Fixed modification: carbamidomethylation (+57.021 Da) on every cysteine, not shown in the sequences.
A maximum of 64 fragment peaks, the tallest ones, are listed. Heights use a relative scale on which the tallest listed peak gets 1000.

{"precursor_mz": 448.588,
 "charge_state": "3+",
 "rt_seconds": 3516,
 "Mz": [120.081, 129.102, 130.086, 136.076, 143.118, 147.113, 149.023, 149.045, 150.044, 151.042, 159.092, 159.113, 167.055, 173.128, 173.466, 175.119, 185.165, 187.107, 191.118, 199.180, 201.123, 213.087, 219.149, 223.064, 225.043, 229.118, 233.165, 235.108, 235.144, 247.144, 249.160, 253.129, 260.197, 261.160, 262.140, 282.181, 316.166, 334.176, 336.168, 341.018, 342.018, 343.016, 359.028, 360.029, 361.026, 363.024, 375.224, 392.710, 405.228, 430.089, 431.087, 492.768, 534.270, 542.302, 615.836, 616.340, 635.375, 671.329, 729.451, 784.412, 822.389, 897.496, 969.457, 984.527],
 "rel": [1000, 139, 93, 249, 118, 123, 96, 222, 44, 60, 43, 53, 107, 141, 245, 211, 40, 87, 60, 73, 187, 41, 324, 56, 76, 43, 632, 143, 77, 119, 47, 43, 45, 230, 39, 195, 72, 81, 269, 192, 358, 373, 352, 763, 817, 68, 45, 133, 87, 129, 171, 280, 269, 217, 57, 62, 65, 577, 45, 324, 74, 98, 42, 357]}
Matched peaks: y1 at 175.12 | y3 at 405.23 | y4 at 534.27 | y5 at 671.33 | y5^2 at 336.17 | y6 at 784.41 | y6^2 at 392.71 | y7 at 897.50 | y8 at 984.53 | y8^2 at 492.77 | y9^2 at 542.30 | y10^2 at 615.84 | b2 at 261.16 | a2 at 233.17 | FVS-18 internal at 316.17 | FVS internal at 334.18 | immonium F at 120.08 | y10^2 isotope at 616.34
Potential peptides: {"IFVSLLHEMVR": "high, 99%"}
Theoretical neutral mass: 1342.7431 Da | Cleavages seen: 9 of 10 | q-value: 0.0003 | Precursor neutral mass: 1342.742 Da | Order not fixed by the main ion series: M9-V10

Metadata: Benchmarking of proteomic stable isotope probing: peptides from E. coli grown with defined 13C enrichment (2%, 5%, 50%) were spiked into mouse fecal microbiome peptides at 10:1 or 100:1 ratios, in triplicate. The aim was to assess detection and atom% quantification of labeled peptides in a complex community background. Sample conditions: organism: mouse gut microbiome with Escherichia coli spike-in; material: feces peptides spiked with E. coli peptides; treatment: 13C-labeled E. coli peptide spike-in; dose: 2 atom% 13C. Proteins were proteolysed with trypsin. Acquired on Orbitrap Fusion with HCD.